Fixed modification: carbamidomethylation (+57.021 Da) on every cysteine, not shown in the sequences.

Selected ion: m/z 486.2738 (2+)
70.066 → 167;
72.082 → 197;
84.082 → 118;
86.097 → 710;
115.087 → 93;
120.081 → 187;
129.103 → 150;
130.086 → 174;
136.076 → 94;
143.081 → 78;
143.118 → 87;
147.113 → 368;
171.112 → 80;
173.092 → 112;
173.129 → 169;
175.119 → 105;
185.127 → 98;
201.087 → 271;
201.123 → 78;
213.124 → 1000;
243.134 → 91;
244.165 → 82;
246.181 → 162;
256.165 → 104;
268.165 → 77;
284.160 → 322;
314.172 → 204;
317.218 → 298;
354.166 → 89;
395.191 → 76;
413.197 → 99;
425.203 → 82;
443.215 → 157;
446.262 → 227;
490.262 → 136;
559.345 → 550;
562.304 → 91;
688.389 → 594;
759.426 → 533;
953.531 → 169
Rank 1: (fo)-LAAEIEAVK - 85% / another sequence or form - 15%
Modified residues: formylation on the N-terminus; Mass error: -0.5 ppm; Intensity explained: 81%; Protein match: Major facilitator superfamily (MFS) profile domain-containing protein (SMACR_03626, A0A8S9A5Y1); Protein positions: 493-501; Taxon: Sordaria macrospora; Residues whose order the peaks leave open: L1-A2
Ions assigned: imm(V) 72.082, imm(K-NH3) 84.082, imm(L/I) 86.097, int AA-CO 115.087, y1-H2O 129.103, y1-NH3 130.086, int AA 143.081, int AV-CO 143.118, y1 147.113, int AV 171.112, int AE-CO 173.092, a2 185.127, int AE 201.087, b2 213.124, int EI 243.134, y2 246.181, a3 256.165, b3 284.160, int AEI 314.172, y3 317.218, b4-H2O 395.191, int AEIE 443.215, y4 446.262, y5 559.345, y6 688.389, y7 759.426

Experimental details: Taxonomy: Sordaria macrospora. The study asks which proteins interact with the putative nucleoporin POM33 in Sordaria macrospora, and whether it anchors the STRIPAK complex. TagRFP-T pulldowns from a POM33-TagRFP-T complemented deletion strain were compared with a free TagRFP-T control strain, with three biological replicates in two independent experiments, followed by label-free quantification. Sample details: material: mycelium; medium: biomalt maize medium (BMM), liquid; time: 3 days growth; extract: anti-TagRFP-T pulldown, in-gel tryptic digest. The protease used was trypsin. The instrument was Q Exactive HF. The software merged each recognised isotope cluster into one peak at charge 1.